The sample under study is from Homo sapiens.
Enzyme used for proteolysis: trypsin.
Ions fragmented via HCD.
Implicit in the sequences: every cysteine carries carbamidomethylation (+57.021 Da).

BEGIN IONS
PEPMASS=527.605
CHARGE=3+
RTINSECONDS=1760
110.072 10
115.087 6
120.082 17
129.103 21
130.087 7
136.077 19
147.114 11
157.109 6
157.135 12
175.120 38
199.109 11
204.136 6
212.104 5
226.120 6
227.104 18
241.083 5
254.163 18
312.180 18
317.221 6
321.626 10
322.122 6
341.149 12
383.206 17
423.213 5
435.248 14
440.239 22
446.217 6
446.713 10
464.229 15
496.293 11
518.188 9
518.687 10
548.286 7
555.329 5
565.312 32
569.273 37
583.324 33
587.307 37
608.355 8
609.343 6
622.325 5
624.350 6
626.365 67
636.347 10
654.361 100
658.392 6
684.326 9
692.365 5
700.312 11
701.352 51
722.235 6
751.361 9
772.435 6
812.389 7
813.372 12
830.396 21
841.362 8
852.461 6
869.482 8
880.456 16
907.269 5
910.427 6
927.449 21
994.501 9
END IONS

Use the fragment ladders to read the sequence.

Neutral precursor mass: 1579.793 Da, from m/z 527.605 at charge 3+.

y series | from C-terminus | start H2O + H+ (19.018):
y1 175.120: +156.102 = R
y2 312.180: +137.060 = H
y3 440.239: +128.059 = Q
y4 587.307: +147.068 = F
y5 701.352: +114.045 = N
y6 830.396: +129.044 = possibly E
y7 927.449: +97.053 = P
From the last y ion to the whole peptide (MH+): 653.35 = an unread stretch

Stepping through the b ions from the N-terminus, beginning from a proton (1.007):
b2 254.163: +253.156 = tentatively P + R, order unknown
b3 383.206: +129.043 = E
b4 496.293: +113.087 = L/I
b5 583.324: +87.031 = S
b6 654.361: +71.037 = A
b8 880.456: +226.095 = tentatively E + P, order unknown
b9 994.501: +114.045 = N

So far the sequence reads [gap 253.156]ELSAP[gap 129.044]NFQHR, with masses in place of the unread parts. Mass does not tell L from I, so L stands for either.

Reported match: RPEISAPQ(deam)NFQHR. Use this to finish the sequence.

The gap of 253.156 is RP, calculated 253.154.
The gap of 129.044 is Q(deam), calculated 129.043.
Calculated mass 1579.786 Da; observed 1579.793 Da.

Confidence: 0.99
Ion assignments: 110.072 is imm. H, 120.082 is imm. F, 157.109 is y1-H2O, 175.120 is y1, 199.109 is PE-CO internal, 227.104 is PE internal, 254.163 is b2, 312.180 is y2, 341.149 is PQ(deam)N internal, 383.206 is b3, 423.213 is y3-NH3, 440.239 is y3, 464.229 is y7++, 496.293 is b4, 555.329 is a5, 565.312 is b5-H2O, 583.324 is b5, 587.307 is y4, 626.365 is a6, 636.347 is b6-H2O, 654.361 is b6, 684.326 is y5-NH3, 701.352 is y5, 813.372 is y6-NH3, 830.396 is y6, 852.461 is a8, 880.456 is b8, 910.427 is y7-NH3, 927.449 is y7, 994.501 is b9